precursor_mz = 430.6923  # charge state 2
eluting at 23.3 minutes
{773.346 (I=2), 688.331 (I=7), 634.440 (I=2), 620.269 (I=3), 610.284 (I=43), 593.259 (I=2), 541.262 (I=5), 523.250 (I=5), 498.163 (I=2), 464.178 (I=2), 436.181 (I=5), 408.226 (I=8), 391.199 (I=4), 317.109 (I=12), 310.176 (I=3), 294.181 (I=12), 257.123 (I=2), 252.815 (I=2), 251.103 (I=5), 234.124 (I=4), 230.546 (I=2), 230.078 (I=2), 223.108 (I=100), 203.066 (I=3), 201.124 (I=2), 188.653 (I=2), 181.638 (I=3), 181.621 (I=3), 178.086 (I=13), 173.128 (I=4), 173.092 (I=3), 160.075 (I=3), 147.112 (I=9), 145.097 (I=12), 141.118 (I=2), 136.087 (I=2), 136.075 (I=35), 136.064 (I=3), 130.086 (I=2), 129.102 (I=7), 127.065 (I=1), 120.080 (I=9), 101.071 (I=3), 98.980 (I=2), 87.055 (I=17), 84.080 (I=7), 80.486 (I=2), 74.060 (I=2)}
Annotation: y1 at 147.112, y2 at 294.181, y3 at 408.226, y4 at 523.250, y5 at 610.284, y6 at 773.346, b2 at 251.103, y1-H2O at 129.102, y1-NH3 at 130.086, y3-NH3 at 391.199, y5-NH3 at 593.259, a2 at 223.108, int SD at 203.066, int DN at 230.078, int SDN at 317.109, int SDNF at 464.178, imm. K-NH3 at 84.080, imm. N at 87.055, imm. F at 120.080, imm. Y at 136.075
Putative peptide: SYSDNFK, probability 0.99
Precursor error: -1.3 ppm | Intensity explained: 74% | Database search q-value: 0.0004 | Neutral mass: 859.370 Da

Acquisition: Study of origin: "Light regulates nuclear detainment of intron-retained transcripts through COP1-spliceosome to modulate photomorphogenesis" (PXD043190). The sample material stems from Arabidopsis thaliana. The proteins underwent trypsin digestion. Mass spectrometer Orbitrap Fusion, fragmentation HCD.